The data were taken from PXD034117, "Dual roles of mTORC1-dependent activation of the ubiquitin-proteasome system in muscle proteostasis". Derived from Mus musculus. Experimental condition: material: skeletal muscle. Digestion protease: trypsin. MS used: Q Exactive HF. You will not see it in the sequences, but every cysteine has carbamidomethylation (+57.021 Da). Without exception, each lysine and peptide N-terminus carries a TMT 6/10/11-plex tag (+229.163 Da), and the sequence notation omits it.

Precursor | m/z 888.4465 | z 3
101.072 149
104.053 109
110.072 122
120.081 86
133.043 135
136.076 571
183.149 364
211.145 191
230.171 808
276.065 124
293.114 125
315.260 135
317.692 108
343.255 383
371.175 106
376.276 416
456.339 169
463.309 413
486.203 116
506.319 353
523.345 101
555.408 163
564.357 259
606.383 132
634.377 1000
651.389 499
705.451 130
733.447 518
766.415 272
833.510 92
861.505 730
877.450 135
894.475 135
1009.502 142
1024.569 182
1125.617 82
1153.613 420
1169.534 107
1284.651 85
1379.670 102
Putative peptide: LYQVQYEMPLCDQDSTSK
Assignment confidence: 99%
Molecular formula: C110[13C]8H185N25[15N]2O38S2; Precursor mass error: +5.7 ppm; Intensity explained: 93%; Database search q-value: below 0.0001; Protein: Synaptophysin-like protein 2 (Sypl2, O89104); Residues: 86-103; Residues whose order the peaks leave open: P9-L10
Peak identities:
- 101.07: Q immonium
- 104.05: M immonium
- 133.04: C(cam) immonium
- 136.08: Y immonium
- 183.15: PL-CO internal
- 211.15: PL internal
- 230.17: tag ion
- 276.07: CD internal
- 293.11: YE internal
- 315.26: a1
- 343.26: b1
- 371.18: PLC internal
- 376.28: y1
- 463.31: y2
- 486.20: PLCD internal
- 506.32: b2
- 564.36: y3
- 606.38: a3
- 634.38: b3
- 651.39: y4
- 705.45: a4
- 733.45: b4
- 766.42: y5
- 833.51: a5
- 861.51: b5
- 877.45: y6-NH3
- 894.48: y6
- 1009.50: y7
- 1024.57: b6
- 1125.62: a7
- 1153.61: b7
- 1169.53: y8
- 1284.65: b8
- 1379.67: y10